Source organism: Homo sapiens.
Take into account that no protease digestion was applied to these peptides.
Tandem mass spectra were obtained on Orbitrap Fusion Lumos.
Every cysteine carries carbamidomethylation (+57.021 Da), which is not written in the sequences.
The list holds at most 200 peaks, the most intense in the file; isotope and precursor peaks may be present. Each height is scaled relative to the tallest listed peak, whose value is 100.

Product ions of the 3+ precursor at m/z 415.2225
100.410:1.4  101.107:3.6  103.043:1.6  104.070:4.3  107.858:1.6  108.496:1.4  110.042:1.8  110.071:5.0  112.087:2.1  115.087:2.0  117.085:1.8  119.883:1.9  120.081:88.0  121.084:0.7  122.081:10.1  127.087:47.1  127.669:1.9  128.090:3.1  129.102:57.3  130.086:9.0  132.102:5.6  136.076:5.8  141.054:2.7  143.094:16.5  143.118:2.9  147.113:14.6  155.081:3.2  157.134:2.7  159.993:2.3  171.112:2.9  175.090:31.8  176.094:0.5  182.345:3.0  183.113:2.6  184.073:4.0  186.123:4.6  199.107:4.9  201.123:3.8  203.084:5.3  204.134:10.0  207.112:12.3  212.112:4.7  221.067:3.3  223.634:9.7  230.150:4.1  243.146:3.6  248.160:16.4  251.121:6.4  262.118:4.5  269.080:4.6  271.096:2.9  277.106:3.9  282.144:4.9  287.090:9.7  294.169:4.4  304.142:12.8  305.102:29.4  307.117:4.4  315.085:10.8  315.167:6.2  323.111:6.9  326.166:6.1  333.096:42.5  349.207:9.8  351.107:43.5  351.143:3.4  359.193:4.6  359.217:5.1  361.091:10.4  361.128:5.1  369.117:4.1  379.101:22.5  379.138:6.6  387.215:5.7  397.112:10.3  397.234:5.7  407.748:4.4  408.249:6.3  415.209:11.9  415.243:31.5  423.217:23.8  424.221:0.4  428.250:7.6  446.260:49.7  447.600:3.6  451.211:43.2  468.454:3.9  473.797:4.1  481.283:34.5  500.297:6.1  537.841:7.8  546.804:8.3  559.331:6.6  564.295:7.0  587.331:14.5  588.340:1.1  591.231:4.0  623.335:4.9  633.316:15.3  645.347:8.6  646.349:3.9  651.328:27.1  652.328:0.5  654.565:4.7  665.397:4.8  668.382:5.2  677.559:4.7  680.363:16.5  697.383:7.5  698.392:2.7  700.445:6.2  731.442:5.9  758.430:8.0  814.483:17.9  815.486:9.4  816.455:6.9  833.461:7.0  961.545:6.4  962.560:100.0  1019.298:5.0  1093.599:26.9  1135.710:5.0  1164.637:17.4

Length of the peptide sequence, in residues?
Residue count: 10.

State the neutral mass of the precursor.
In daltons, 1242.646, from (m/z − 1.00728) × 3.

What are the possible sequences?
  RM(+15.99)FLSFPTTK (99%)

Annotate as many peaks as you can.
y1 = 147.113, y2 = 248.160, y3 = 349.207, y4 = 446.260, y4++ = 223.634, y6 = 680.363, b2 = 304.142, b3 = 451.211, b4 = 564.295, b5 = 651.328, b5++ = 326.166, y1-H2O = 129.102, y1-NH3 = 130.086, y2-H2O = 230.150, y4-H2O = 428.250, b3-CH4SO = 387.215, b4-CH4SO = 500.297, b5-CH4SO = 587.331, b5-H2O = 633.316, a3 = 423.217, a5 = 623.335, imm K = 101.107, imm R-NH3 = 112.087, imm F = 120.081, imm F 13C = 121.084, a3 13C = 424.221, b5-CH4SO 13C = 588.340, b5 13C = 652.328

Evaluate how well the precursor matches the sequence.
Computed m/z 415.2216, giving +2.1 ppm error.

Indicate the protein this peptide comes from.
Hemoglobin subunit alpha (HBA1, P69905), residues 32 to 41; it is shared, with other genes numbering 1.

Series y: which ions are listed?
y1, y2, y3, y4 and y6.

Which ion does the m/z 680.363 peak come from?
The peak at m/z 680.363 is assigned to y6, which represents the last 6 residues (SFPTTK), charge 1+.